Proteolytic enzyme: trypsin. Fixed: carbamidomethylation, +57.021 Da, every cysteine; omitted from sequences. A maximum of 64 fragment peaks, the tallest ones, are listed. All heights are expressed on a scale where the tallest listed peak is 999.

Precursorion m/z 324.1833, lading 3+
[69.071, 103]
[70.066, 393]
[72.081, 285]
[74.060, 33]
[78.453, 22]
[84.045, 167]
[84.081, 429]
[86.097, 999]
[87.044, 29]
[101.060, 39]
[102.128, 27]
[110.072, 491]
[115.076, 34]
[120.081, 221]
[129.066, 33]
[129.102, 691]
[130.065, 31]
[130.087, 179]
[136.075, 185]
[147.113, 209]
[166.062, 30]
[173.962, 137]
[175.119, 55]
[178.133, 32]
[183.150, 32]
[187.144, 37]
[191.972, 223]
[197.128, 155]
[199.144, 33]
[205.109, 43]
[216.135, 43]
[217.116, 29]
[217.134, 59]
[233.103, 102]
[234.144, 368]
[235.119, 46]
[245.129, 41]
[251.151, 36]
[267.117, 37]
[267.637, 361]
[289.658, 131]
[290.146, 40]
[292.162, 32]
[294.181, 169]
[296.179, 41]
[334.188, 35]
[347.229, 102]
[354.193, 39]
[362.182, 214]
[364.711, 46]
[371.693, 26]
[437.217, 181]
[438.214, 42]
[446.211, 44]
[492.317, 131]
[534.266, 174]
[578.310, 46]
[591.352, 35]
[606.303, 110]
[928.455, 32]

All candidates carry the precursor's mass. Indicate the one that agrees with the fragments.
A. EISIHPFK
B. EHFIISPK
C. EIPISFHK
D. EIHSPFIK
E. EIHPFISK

Choose E, EIHPFISK. Matches (b and y ions) = 4 for A, 2 for B, 3 for C, 5 for D and 7 for E.

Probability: 99%
Fragment matches:
| m/z | ion |
|---|---|
| 70.066 | imm(P) |
| 74.060 | y1++ |
| 84.045 | imm(E-H2O) |
| 84.081 | imm(K-NH3) |
| 86.097 | imm(L/I) |
| 110.072 | imm(H) |
| 120.081 | imm(F) |
| 129.102 | y1-H2O |
| 130.087 | y1-NH3 |
| 147.113 | y1 |
| 216.135 | y2-H2O |
| 217.116 | y2-NH3 |
| 217.134 | int PF-CO |
| 234.144 | y2 |
| 235.119 | int HP |
| 245.129 | int PF |
| 251.151 | int IH |
| 296.179 | y5++ |
| 347.229 | y3 |
| 362.182 | b3-H2O |
| 364.711 | y6++ |
| 591.352 | y5 |
| 606.303 | b5-H2O |